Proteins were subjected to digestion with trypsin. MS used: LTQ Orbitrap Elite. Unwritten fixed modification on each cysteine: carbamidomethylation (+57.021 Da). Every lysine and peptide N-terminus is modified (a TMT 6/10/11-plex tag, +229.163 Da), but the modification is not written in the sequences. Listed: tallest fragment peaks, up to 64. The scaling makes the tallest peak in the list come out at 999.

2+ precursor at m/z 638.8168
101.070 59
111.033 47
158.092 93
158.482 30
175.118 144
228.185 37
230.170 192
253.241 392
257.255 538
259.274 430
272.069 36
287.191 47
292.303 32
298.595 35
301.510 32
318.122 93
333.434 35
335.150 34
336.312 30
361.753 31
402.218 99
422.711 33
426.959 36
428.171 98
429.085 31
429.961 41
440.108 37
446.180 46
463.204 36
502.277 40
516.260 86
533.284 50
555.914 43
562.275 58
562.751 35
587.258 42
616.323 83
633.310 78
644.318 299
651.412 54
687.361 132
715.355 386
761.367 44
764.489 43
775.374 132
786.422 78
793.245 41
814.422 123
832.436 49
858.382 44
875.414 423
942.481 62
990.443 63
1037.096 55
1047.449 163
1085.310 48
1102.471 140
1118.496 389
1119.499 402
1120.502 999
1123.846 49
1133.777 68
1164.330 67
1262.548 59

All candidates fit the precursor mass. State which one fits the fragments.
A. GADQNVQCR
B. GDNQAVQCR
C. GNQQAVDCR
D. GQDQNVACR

B

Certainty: very high
Explained peaks: y1 at 175.118; y2 at 335.150; y3 at 463.204; y4 at 562.275; y5 at 633.310; y6 at 761.367; y7 at 875.414; y8 at 990.443; b1 at 287.191; b2 at 402.218; b3 at 516.260; b4 at 644.318; b5 at 715.355; b6 at 814.422; b7 at 942.481; y1-NH3 at 158.092; y2-NH3 at 318.122; y3-NH3 at 446.180; y7-NH3 at 858.382; a4 at 616.323; a5 at 687.361; immonium Q at 101.070; whole tag at 230.170